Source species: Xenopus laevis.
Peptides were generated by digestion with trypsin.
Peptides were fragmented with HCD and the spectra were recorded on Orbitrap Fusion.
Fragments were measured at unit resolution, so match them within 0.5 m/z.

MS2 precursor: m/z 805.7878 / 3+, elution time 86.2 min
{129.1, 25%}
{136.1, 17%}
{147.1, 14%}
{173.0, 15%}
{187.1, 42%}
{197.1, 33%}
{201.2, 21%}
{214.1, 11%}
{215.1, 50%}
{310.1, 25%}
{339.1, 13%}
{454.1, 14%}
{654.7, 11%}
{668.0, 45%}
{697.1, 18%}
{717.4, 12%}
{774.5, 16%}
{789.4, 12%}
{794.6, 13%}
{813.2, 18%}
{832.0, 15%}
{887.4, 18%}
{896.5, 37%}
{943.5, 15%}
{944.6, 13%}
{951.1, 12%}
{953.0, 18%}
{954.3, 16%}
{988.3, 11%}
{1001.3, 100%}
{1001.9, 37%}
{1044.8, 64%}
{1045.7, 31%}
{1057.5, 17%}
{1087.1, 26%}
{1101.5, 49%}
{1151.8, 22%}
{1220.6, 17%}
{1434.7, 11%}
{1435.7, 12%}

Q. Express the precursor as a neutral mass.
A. It is 2414.342 Da, since (m/z − 1.00728) × 3 gives that value.

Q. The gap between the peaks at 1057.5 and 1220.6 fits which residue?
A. Taking the difference yields 163.1, in agreement with tyrosine (Y), residue mass 163.1.

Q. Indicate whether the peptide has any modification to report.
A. No modifications to list.

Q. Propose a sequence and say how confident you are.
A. ITISPLQDLTLYNPERTITVK 99%

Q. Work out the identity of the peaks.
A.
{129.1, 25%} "y1-H2O"
{136.1, 17%} "immonium Y"
{147.1, 14%} "y1"
{173.0, 15%} "?"
{187.1, 42%} "a2"
{197.1, 33%} "b2-H2O"
{201.2, 21%} "?"
{214.1, 11%} "?"
{215.1, 50%} "b2"
{310.1, 25%} "b3-H2O"
{339.1, 13%} "?"
{454.1, 14%} "?"
{654.7, 11%} "?"
{668.0, 45%} "?"
{697.1, 18%} "y18(3+)"
{717.4, 12%} "y6"
{774.5, 16%} "y13(2+)"
{789.4, 12%} "?"
{794.6, 13%} "?"
{813.2, 18%} "?"
{832.0, 15%} "y14(2+)"
{887.4, 18%} "y15-NH3(2+) or y15-H2O(2+)"
{896.5, 37%} "?"
{943.5, 15%} "y8"
{944.6, 13%} "?"
{951.1, 12%} "?"
{953.0, 18%} "y16(2+)"
{954.3, 16%} "?"
{988.3, 11%} "?"
{1001.3, 100%} "y17(2+)"
{1001.9, 37%} "?"
{1044.8, 64%} "y18(2+)"
{1045.7, 31%} "?"
{1057.5, 17%} "y9"
{1087.1, 26%} "?"
{1101.5, 49%} "y19(2+)"
{1151.8, 22%} "y20(2+)"
{1220.6, 17%} "y10"
{1434.7, 11%} "y12"
{1435.7, 12%} "?"

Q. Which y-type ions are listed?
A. y1, y6, y8, y9, y10, y12, y13, y14, y16, y17, y18, y19 and y20.

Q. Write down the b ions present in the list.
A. b2.

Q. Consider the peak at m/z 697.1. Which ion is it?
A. m/z 697.1, ion y18(3+), the last 18 residues (SPLQDLTLYNPERTITVK), charge 3+.